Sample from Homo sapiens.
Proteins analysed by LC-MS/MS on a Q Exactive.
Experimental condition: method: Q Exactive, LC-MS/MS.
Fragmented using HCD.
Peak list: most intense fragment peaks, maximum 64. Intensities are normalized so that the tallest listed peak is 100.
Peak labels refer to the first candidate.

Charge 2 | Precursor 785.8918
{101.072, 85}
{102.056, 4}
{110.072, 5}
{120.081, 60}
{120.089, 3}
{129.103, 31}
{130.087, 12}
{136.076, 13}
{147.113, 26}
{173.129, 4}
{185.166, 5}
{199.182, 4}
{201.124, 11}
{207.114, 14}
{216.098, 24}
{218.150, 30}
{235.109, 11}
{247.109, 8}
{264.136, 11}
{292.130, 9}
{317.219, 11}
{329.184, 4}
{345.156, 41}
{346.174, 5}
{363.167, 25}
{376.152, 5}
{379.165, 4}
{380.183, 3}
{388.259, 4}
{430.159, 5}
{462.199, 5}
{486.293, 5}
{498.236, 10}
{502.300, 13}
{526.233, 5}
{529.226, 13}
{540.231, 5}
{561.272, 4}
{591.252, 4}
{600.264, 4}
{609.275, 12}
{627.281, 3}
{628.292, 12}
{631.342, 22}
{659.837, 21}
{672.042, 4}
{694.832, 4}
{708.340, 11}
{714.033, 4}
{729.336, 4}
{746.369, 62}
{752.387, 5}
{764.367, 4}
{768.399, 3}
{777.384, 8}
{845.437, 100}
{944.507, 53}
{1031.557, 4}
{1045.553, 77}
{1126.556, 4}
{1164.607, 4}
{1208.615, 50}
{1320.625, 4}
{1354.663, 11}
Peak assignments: 147.113 = y1, 218.150 = y2, 317.219 = y3, 388.259 = y4, 502.300 = y5, 631.342 = y6, 746.369 = y7, 845.437 = y8, 944.507 = y9, 1045.553 = y10, 1208.615 = y11, 235.109 = b2, 363.167 = b3, 526.233 = b4, 627.281 = b5, 129.103 = y1-18, 130.087 = y1-17, 201.124 = y2-17, 729.336 = y7-17, 659.837 = y12-18^2, 345.156 = b3-18, 609.275 = b5-18, 708.340 = b6-18, 207.114 = a2, 498.236 = a4, 777.384 = parent-17^2, 216.098 = internal SQ, 264.136 = internal QY-28, 292.130 = internal QY, 379.165 = internal SQY, 430.159 = internal DENA, 101.072 = Imm-Q, 102.056 = Imm-E, 120.081 = Imm-F, 136.076 = Imm-Y
Plausible peptides: {"FSQYTVVDENAVAK": "firm, 99%"}
Modifications: none | Share of listed intensity explained: 86% | Stretches of unproven order: F1-S2